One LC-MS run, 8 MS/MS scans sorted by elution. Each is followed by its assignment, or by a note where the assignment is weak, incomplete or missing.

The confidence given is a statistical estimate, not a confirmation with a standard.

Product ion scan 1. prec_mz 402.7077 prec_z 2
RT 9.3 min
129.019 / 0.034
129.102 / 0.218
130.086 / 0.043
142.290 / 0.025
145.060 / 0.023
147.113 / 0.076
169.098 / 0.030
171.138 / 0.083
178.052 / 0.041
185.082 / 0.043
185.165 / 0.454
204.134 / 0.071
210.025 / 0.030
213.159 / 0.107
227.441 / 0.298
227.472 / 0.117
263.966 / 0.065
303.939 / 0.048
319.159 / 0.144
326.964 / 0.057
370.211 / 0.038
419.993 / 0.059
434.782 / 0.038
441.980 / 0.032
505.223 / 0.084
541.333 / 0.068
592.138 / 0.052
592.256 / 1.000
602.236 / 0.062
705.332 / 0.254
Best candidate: VLSGED(cam)K (medium, 75%)
Measured neutral mass: 803.401 Da
Labelled peaks: 129.102 -> y1-H2O, 130.086 -> y1-NH3, 145.060 -> internal-SG, 147.113 -> y1, 185.165 -> a2, 213.159 -> b2, 319.159 -> y2, 505.223 -> y4, 592.256 -> y5, 705.332 -> y6

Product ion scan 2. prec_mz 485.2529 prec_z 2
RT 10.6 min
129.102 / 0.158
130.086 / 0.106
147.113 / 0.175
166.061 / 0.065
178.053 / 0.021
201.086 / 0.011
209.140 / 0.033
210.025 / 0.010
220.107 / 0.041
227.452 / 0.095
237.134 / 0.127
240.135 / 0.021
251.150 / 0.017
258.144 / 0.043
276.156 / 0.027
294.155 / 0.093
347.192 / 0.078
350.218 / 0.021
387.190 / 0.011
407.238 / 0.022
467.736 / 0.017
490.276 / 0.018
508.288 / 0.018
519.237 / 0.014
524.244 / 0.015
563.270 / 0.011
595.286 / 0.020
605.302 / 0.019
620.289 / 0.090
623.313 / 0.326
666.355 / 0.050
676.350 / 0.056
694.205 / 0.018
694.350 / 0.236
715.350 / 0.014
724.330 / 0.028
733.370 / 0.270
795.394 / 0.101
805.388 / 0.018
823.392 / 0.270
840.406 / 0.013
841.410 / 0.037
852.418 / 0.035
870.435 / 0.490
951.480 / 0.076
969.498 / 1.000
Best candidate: VHLTD(cam)AEK (medium, 65%)
Measured neutral mass: 968.491 Da
Labelled peaks: 129.102 -> y1-H2O, 130.086 -> y1-NH3, 147.113 -> y1, 201.086 -> internal-AE, 209.140 -> a2, 237.134 -> b2, 251.150 -> internal-HL, 258.144 -> y2-H2O, 276.156 -> y2, 347.192 -> y3, 350.218 -> b3, 387.190 -> internal-LTD(cam), 519.237 -> y4, 524.244 -> internal-HLTD(cam), 605.302 -> b5-H2O, 620.289 -> y5, 623.313 -> b5, 666.355 -> a6, 694.350 -> b6, 733.370 -> y6, 795.394 -> a7, 805.388 -> b7-H2O, 823.392 -> b7, 852.418 -> y7-H2O, 870.435 -> y7, 969.498 -> precursor

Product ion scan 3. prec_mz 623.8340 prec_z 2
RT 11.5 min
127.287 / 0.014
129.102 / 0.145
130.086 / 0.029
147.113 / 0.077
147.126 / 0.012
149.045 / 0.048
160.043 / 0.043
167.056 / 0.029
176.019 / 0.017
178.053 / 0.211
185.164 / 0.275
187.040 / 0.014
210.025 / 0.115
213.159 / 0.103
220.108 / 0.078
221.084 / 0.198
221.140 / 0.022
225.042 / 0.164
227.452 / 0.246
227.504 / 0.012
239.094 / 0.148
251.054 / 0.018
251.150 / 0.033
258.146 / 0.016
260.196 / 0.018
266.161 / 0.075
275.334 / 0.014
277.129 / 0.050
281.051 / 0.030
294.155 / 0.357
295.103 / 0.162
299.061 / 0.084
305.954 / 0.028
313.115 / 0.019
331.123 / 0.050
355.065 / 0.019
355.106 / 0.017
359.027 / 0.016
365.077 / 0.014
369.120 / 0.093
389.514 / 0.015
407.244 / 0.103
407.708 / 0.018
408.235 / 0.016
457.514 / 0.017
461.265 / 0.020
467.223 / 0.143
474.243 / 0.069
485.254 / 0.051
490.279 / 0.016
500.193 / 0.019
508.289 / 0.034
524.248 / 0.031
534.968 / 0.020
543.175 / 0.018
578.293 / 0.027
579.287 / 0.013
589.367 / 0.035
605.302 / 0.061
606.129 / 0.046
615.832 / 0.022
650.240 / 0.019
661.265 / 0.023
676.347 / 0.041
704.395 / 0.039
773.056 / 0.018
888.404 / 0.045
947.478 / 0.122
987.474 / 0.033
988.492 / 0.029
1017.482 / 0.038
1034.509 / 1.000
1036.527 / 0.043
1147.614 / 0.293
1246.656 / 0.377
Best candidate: VLSGE(cam)DKSNIK (medium, 70%)
Measured neutral mass: 1245.653 Da
Labelled peaks: 129.102 -> y1-H2O, 130.086 -> y1-NH3, 147.113 -> y1, 185.164 -> a2, 213.159 -> b2, 258.146 -> internal-LSG, 260.196 -> y2, 313.115 -> internal-SGE(cam)-H2O, 331.123 -> internal-SGE(cam), 474.243 -> y8++, 589.367 -> y5, 704.395 -> y6, 947.478 -> y8, 987.474 -> b9, 1017.482 -> y9-NH3, 1034.509 -> y9, 1246.656 -> precursor

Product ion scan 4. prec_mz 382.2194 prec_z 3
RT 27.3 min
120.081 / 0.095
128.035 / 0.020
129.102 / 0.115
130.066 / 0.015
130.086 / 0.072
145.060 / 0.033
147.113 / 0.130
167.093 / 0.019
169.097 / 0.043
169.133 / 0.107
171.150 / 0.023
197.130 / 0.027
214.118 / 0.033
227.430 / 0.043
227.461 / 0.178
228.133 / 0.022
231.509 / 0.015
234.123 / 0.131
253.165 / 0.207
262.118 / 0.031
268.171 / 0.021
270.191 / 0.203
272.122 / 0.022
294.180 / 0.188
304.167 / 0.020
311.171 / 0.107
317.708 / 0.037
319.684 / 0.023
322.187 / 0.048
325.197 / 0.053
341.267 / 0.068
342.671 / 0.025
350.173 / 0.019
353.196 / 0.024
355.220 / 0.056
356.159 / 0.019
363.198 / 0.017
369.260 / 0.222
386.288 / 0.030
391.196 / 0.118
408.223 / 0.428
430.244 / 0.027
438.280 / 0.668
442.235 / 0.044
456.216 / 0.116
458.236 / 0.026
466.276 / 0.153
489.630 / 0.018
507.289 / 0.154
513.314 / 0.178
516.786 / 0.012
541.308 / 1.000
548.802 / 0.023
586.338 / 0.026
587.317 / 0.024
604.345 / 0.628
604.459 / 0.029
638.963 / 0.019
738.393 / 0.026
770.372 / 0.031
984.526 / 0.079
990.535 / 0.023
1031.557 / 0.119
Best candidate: LRVD(cam)PVNFK (fairly high, 90%)
Modified residues: carbamidomethylation on D4
Calculated mass: 1143.6400 Da
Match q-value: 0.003
Measured neutral mass: 1143.636 Da
Labelled peaks: 120.081 -> Imm-F, 129.102 -> y1-H2O, 130.086 -> y1-NH3, 147.113 -> y1, 169.133 -> internal-PV-CO, 197.130 -> internal-PV, 214.118 -> internal-VN, 234.123 -> internal-NF-CO, 253.165 -> b2-NH3, 262.118 -> internal-NF, 270.191 -> b2, 272.122 -> internal-VD(cam), 294.180 -> y2, 311.171 -> b5-NH3++, 319.684 -> b5++, 341.267 -> a3, 369.260 -> b3, 391.196 -> y3-NH3, 408.223 -> y3, 458.236 -> internal-PVNF, 507.289 -> y4, 513.314 -> a4, 541.308 -> b4, 587.317 -> y5-NH3, 604.345 -> y5, 1031.557 -> y8

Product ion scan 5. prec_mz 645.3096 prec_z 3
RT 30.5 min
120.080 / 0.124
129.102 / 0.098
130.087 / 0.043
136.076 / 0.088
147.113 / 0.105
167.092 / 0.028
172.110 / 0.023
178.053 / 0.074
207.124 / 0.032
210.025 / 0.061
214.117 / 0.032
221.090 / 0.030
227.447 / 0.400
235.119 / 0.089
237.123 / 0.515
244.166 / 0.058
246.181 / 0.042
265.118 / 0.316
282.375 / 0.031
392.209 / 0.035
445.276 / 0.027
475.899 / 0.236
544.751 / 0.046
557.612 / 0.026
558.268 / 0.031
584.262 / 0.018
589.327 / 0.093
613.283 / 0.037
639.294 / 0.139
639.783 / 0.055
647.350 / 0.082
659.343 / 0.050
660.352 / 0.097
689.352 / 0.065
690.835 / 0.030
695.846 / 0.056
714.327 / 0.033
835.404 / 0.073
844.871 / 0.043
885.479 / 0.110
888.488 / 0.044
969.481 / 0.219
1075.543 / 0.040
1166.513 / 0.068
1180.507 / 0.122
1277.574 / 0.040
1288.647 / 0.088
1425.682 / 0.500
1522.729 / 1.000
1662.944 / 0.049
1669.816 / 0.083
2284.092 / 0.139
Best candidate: TYFPHFD(cam)VSHGSAQVKG (very low, 25%) / TYFPH(cam)FDVSHGSAQVKG (very low, 10%)
The peaks do not settle the modification site.
Measured neutral mass: 1932.907 Da
Labelled peaks (first sequence): 120.080 -> Imm-F, 136.076 -> Imm-Y, 207.124 -> internal-PH-CO, 235.119 -> internal-PH, 237.123 -> a2, 265.118 -> b2, 392.209 -> y8++, 589.327 -> y6, 835.404 -> y15++, 1288.647 -> y12, 1425.682 -> y13, 1522.729 -> y14, 1669.816 -> y15

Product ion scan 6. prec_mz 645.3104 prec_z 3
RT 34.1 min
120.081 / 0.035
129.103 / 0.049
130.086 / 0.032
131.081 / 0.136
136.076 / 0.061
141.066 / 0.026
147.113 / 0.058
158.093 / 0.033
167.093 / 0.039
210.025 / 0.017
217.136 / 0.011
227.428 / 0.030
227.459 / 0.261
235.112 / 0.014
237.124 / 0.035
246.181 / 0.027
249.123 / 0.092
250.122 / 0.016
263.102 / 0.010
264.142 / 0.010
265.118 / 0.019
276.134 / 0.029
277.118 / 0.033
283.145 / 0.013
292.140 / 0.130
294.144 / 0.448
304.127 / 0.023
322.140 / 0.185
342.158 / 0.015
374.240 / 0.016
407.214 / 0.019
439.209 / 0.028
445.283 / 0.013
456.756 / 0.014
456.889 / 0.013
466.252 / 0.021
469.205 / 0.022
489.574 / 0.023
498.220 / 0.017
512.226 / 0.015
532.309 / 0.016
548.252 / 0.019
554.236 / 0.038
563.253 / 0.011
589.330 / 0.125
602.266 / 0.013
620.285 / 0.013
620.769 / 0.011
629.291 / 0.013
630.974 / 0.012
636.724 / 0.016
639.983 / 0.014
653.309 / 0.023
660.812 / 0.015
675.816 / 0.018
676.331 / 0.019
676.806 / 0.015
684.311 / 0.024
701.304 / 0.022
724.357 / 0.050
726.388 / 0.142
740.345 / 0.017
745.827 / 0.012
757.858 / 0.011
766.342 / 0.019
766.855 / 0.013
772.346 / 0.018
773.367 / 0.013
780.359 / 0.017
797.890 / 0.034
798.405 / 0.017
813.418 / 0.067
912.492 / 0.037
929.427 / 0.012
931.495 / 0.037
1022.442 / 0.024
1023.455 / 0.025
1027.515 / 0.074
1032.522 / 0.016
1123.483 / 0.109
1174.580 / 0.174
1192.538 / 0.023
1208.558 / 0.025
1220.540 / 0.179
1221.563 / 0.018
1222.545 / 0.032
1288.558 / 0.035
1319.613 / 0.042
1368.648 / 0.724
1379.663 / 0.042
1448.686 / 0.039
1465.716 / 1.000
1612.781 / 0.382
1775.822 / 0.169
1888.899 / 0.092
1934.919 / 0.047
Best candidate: unassigned
Measured neutral mass: 1932.909 Da

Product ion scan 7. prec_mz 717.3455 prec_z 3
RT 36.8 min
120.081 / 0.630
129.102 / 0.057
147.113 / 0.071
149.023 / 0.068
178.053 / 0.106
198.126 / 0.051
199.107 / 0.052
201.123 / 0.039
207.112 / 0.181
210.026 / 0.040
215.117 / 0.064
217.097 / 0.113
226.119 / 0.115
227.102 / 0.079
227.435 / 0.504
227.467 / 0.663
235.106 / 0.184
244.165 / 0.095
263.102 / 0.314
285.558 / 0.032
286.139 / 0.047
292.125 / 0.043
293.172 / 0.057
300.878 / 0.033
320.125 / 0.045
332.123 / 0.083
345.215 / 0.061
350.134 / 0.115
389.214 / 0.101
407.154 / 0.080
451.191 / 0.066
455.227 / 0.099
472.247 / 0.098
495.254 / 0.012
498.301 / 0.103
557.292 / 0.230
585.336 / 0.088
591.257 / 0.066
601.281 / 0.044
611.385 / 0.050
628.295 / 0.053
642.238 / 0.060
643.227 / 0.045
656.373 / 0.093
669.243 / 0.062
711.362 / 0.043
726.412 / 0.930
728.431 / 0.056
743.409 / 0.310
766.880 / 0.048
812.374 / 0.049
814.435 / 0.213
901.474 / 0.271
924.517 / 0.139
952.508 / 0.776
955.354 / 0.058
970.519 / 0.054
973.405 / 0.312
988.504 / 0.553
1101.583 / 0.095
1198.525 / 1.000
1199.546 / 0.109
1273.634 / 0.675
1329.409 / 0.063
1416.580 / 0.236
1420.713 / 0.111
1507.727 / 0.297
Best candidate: RLLDLDPEPQGDEDPDTPK (high, 99%)
Modified residues: none
Calculated mass: 2149.0175 Da
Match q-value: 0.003
Measured neutral mass: 2149.015 Da
Cleavage: one end was not made by the enzyme
Labelled peaks: 129.102 -> y1-H2O, 147.113 -> y1, 244.165 -> y2, 345.215 -> y3, 498.301 -> b4, 557.292 -> y5, 591.257 -> y11-NH3++, 611.385 -> b5, 642.238 -> internal-PQGDED, 726.412 -> b6, 924.517 -> a8, 952.508 -> b8, 973.405 -> y9, 1198.525 -> y11

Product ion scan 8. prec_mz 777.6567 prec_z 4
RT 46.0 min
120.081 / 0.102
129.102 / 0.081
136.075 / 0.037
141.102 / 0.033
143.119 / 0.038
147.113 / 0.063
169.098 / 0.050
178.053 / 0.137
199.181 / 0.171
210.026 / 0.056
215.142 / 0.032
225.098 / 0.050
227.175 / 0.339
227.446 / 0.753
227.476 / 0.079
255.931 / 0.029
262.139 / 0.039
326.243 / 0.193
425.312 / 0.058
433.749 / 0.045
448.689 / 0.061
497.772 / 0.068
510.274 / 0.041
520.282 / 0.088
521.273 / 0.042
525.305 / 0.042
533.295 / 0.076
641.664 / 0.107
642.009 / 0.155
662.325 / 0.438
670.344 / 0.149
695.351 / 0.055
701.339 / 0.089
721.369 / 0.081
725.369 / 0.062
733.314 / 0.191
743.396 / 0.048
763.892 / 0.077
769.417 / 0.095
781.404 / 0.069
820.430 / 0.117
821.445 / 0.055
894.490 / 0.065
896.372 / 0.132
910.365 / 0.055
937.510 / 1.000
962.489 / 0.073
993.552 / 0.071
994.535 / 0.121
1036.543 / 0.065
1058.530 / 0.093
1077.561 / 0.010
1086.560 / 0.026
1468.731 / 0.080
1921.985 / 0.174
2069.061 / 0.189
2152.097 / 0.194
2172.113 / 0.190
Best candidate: LLSH(cam)C(cam)LLVTLASHHPADFTPAVHASLDK (very low, 35%)
Measured neutral mass: 3106.598 Da
Labelled peaks: 120.081 -> Imm-F, 129.102 -> y1-H2O, 147.113 -> y1, 199.181 -> a2, 227.175 -> b2, 262.139 -> y2, 326.243 -> internal-LLV, 533.295 -> y5, 641.664 -> b17+++, 670.344 -> y6, 769.417 -> y7, 781.404 -> b6, 820.430 -> b14++, 894.490 -> b7, 937.510 -> y9, 993.552 -> b8, 1036.543 -> precursor+++, 1468.731 -> y14

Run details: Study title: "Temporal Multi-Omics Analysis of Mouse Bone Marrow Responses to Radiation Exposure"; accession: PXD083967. Sample species: Mus musculus. Proteolysis: trypsin.